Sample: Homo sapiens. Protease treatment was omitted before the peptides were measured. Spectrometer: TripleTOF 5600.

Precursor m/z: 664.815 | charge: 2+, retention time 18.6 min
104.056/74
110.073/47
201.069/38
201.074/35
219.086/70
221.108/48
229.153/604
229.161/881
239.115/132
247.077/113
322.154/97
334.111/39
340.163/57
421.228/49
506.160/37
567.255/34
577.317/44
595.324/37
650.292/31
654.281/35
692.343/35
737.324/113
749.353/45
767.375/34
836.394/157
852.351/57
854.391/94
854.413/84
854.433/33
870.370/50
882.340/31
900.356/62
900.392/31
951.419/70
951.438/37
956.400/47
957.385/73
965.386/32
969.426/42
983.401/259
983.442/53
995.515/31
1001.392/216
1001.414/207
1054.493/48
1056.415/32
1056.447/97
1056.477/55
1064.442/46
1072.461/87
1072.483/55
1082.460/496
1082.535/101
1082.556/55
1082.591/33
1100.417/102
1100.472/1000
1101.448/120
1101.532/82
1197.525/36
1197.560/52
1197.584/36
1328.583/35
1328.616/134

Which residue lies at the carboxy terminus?
Leucine or isoleucine, i.e. L/I.

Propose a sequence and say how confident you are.
MDSGDGVTHTVPI - very high, 99%

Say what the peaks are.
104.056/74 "a1"
110.073/47 "immonium H"
201.069/38 "n/a"
201.074/35 "n/a"
219.086/70 "a2"
221.108/48 "internal TH-H2O"
229.153/604 "y2"
229.161/881 "n/a"
239.115/132 "internal TH"
247.077/113 "b2"
322.154/97 "internal THT-H2O"
334.111/39 "b3"
340.163/57 "internal THT"
421.228/49 "n/a"
506.160/37 "b5"
567.255/34 "n/a"
577.317/44 "n/a"
595.324/37 "n/a"
650.292/31 "n/a"
654.281/35 "n/a"
692.343/35 "n/a"
737.324/113 "n/a"
749.353/45 "n/a"
767.375/34 "n/a"
836.394/157 "n/a"
852.351/57 "n/a"
854.391/94 "n/a"
854.413/84 "n/a"
854.433/33 "n/a"
870.370/50 "n/a"
882.340/31 "b9-H2O"
900.356/62 "b9"
900.392/31 "n/a"
951.419/70 "n/a"
951.438/37 "n/a"
956.400/47 "n/a"
957.385/73 "n/a"
965.386/32 "n/a"
969.426/42 "n/a"
983.401/259 "b10-H2O"
983.442/53 "n/a"
995.515/31 "y10"
1001.392/216 "b10"
1001.414/207 "n/a"
1054.493/48 "n/a"
1056.415/32 "n/a"
1056.447/97 "n/a"
1056.477/55 "n/a"
1064.442/46 "n/a"
1072.461/87 "n/a"
1072.483/55 "a11"
1082.460/496 "b11-H2O"
1082.535/101 "n/a"
1082.556/55 "y11"
1082.591/33 "n/a"
1100.417/102 "n/a"
1100.472/1000 "b11"
1101.448/120 "n/a"
1101.532/82 "n/a"
1197.525/36 "b12"
1197.560/52 "n/a"
1197.584/36 "y12"
1328.583/35 "n/a"
1328.616/134 "precursor"

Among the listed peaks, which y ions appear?
y2, y10, y11 and y12.

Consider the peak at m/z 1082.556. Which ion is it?
Ion y11 is the peak at m/z 1082.556: the last 11 residues (SGDGVTHTVPI), charge 1+.